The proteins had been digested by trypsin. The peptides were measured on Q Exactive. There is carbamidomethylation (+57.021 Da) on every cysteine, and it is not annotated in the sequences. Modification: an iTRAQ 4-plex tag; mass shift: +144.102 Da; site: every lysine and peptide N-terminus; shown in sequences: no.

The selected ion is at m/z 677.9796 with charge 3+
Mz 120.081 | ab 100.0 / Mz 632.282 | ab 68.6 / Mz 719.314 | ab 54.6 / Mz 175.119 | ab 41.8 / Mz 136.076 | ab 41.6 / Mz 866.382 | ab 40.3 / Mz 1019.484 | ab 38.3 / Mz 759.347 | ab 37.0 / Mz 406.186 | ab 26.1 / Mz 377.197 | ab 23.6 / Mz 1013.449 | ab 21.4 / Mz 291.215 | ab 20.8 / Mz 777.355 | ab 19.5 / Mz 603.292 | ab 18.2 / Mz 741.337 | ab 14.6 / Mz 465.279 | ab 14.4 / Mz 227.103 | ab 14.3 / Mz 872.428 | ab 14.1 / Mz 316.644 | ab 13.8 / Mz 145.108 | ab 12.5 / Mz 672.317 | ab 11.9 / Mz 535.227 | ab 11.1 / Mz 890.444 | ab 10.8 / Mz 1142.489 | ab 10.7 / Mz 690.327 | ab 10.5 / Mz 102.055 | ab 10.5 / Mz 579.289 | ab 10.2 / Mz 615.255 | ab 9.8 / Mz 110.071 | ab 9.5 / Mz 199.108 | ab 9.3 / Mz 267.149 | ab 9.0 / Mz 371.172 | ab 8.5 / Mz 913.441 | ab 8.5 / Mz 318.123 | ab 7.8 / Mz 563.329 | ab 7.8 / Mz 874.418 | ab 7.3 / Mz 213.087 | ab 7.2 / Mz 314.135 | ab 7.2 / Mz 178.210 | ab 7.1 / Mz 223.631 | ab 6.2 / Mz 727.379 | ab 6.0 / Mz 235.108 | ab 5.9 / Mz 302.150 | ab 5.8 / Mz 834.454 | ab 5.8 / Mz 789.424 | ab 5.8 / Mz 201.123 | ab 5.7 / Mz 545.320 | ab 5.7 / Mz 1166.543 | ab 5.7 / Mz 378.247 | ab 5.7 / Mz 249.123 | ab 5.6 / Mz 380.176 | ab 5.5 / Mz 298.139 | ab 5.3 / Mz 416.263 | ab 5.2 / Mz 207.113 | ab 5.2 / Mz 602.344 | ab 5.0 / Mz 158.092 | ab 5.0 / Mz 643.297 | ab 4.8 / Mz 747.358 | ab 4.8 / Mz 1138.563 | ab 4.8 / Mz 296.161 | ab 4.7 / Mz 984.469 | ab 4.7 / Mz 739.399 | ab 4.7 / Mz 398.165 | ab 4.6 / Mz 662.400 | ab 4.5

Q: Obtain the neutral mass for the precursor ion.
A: 2030.917 Da [(m/z − 1.00728) × 3].

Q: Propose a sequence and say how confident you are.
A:
- MTPESSLEFFSPEACR - very high

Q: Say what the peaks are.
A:
102.055 → imm. E
120.081 → imm. F
145.108 → cleaved tag
158.092 → y1-NH3
175.119 → y1
199.108 → int TP
201.123 → int SL
207.113 → int FS-CO
227.103 → int PE
235.108 → int FS
298.139 → int PEA
314.135 → int PES
316.644 → y5^2
318.123 → y2-NH3
377.197 → b2
406.186 → y3
535.227 → y4
603.292 → b4
615.255 → y5-NH3
632.282 → y5
643.297 → int PESSLE
690.327 → b5
719.314 → y6
759.347 → b6-H2O
777.355 → b6
866.382 → y7
872.428 → b7-H2O
890.444 → b7
1013.449 → y8
1019.484 → b8
1138.563 → a9
1142.489 → y9
1166.543 → b9

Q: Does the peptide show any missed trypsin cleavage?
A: Zero.

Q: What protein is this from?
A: Scavenger receptor class B member 1 (Scarb1, Q61009), residues 266 to 281.

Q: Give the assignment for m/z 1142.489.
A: It is y9 at m/z 1142.489: the last 9 residues (EFFSPEACR), charge 1+.